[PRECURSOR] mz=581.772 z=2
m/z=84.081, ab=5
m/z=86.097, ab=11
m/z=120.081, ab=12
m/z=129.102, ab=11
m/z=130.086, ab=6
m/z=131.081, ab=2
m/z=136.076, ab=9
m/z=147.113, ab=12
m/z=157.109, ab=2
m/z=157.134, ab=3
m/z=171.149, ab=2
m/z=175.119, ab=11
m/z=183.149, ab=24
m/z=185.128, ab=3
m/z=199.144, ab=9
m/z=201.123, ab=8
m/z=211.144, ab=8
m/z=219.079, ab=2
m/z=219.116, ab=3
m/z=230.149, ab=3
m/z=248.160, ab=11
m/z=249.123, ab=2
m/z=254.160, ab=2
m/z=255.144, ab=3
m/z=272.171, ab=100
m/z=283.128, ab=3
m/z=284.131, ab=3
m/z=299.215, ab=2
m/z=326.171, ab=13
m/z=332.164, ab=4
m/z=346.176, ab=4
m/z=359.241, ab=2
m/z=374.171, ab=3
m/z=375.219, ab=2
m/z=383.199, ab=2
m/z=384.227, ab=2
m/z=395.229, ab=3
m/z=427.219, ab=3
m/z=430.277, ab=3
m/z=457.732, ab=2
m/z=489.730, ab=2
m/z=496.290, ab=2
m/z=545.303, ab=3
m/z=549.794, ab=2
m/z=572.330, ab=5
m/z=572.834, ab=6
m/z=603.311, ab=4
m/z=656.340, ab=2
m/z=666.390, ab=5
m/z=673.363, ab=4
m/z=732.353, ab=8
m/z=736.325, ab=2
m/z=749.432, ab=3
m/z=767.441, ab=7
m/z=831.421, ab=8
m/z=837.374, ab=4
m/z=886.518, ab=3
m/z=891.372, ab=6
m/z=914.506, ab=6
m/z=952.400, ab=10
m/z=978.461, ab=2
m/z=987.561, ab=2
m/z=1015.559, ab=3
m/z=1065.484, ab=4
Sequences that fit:
1) PLDTSFDDPR (99%)
Molecular formula: C50H75N13O19
Calculated mass: 1161.5302 Da
Cleavages seen: 6 of 9
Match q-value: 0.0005
Observed mass: 1161.529 Da
Cleavage: one end was not made by the enzyme
Labelled peaks:
immonium L/I: 86.097
immonium F: 120.081
y1-H2O: 157.109
y1: 175.119
a2: 183.149
b2: 211.144
y2-H2O: 254.160
y2-NH3: 255.144
y2: 272.171
b3: 326.171
b4: 427.219
y6: 736.325
y7: 837.374
b8: 891.372
y8: 952.400
y9: 1065.484

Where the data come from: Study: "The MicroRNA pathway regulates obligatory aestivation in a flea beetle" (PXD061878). Origin (species): Psylliodes chrysocephalus. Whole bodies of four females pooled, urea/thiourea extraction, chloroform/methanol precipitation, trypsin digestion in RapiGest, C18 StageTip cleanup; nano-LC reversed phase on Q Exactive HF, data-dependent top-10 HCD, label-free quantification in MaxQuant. Sample conditions: material: whole body, adult females (pool of 4). Proteins were digested with trypsin. The fragmentation method was HCD.